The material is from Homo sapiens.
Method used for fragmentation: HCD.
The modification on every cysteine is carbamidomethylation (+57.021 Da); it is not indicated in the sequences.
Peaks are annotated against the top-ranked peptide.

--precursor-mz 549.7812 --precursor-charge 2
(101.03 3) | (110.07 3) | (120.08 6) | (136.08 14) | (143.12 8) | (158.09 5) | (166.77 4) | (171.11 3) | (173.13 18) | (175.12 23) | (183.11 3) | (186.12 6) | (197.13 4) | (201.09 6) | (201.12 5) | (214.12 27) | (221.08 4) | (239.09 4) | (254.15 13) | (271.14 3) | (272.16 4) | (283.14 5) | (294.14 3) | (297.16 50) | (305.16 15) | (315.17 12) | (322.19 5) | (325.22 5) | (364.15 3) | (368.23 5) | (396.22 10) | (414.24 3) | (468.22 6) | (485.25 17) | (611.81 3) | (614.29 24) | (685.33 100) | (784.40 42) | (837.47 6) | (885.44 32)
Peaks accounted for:
- y1 +R, 175.12
- y2 +F, 322.19
- y3 +Y, 485.25
- y4 +E, 614.29
- y5 +A, 685.33
- y6 +V, 784.40
- y7 +T, 885.44
- b1 +(+43.01)-G, 101.03
- b2 +L, 214.12
- b3 +T, 315.17
- b4 +V, 414.24
- y1-NH3, 158.09
- y2-NH3, 305.16
- y3-NH3, 468.22
- b3-H2O, 297.16
- b4-H2O, 396.22
- a2, 186.12
- int. VA-CO, 143.12
- int. VA, 171.11
- int. TV-CO, 173.13
- int. TV-H2O, 183.11
- int. AE, 201.09
- int. TV, 201.12
- int. TVA-H2O, 254.15
- int. TVA, 272.16
- int. AEY, 364.15
- immonium F, 120.08
- immonium Y, 136.08
First choice: (+43.01)-GLTVAEYFR
Match probability: 0.99
Next best: n/a
PTMs: carbamylation on the N-terminus
Chemical formula: C50H75N13O15
Matched intensity: 90%
Protein match: ATP synthase F(1) complex subunit beta, mitochondrial (ATP5F1B, P06576)